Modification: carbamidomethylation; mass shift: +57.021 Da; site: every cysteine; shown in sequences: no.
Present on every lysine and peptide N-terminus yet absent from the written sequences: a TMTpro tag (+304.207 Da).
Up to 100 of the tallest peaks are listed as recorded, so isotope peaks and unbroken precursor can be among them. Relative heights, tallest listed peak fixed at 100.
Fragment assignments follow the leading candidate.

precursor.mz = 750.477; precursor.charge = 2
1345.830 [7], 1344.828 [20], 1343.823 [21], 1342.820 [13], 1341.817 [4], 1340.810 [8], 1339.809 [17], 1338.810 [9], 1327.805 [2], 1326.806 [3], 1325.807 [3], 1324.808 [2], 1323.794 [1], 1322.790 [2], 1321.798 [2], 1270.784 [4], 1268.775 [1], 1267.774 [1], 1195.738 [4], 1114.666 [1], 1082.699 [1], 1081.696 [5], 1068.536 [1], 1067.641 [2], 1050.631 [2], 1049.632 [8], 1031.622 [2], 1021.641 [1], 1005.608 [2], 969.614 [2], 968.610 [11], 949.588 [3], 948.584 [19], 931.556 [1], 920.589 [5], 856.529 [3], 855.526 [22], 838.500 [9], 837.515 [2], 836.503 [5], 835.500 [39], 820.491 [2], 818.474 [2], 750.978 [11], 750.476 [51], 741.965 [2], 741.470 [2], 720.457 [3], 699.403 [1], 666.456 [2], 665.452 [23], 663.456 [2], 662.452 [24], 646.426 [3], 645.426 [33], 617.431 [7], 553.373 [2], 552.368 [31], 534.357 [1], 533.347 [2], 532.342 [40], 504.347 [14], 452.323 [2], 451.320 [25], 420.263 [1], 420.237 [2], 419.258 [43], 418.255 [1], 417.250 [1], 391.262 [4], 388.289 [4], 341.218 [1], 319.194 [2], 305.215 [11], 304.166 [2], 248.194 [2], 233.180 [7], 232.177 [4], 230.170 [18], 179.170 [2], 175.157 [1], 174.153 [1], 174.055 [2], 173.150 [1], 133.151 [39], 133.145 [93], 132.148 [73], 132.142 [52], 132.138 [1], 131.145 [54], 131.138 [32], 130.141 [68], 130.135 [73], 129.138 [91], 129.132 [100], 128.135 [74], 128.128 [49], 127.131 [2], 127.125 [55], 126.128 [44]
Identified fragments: y1 = 451.320, y2 = 552.368, y3 = 665.452, y4 = 855.526, y5 = 968.610, y6 = 1081.696, b1 = 419.258, b2 = 532.342, b3 = 645.426, b4 = 835.500, b5 = 948.584, b6 = 1049.632, y2-H2O = 534.357, y4-H2O = 837.515, y4-NH3 = 838.500, b4-NH3 = 818.474, b5-NH3 = 931.556, b6-H2O = 1031.622, a1 = 391.262, a2 = 504.347, a3 = 617.431, a5 = 920.589, a6 = 1021.641, p-H2O^2 = 741.470, p-NH3^2 = 741.965, p^2 = 750.476, internal LW[Trp->Kynurenin] = 304.166, internal LLW[Trp->Kynurenin] = 417.250, intact tag = 305.215, tag reporter = 126.128, tag reporter = 127.125, tag reporter = 127.131, tag reporter = 128.128, tag reporter = 128.135, tag reporter = 129.132, tag reporter = 129.138, tag reporter = 130.135, tag reporter = 130.141, tag reporter = 131.138, tag reporter = 131.145, tag reporter = 132.138, tag reporter = 132.142, tag reporter = 132.148, tag reporter = 133.145, tag reporter = 133.151, b1 M+1 = 420.263, y1 M+1 = 452.323, b2 M+1 = 533.347, y2 M+1 = 553.373, b3 M+1 = 646.426, y3 M+1 = 666.456, p^2 M+1 = 750.978, b4 M+1 = 836.503, y4 M+1 = 856.529, b5 M+1 = 949.588, y5 M+1 = 969.614, b6 M+1 = 1050.631, y6 M+1 = 1082.699
Best match: NLLW[Trp->Kynurenin]ITK, very weak, 30% / NLLW[Trp->Kynurenin]LTK, very weak, 30% / NLIW[Trp->Kynurenin]LTK, very weak, 30%
Observed mass: 1498.939 Da

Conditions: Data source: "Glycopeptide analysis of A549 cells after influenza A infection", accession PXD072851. Cells lysed in strong lysis buffer, trypsin digestion, TMT labelling, glycopeptide enrichment with phenylboronic acid beads (glyco proteome), off-line pre-fractionation, nano-LC-MS/MS on Orbitrap (Q Exactive Plus / Exploris 480). Experimental condition: organism: Homo sapiens; influenza A virus; strain: A549; material: cells; fraction: F13. Digestion protease: trypsin. Tandem mass spectra were obtained by HCD.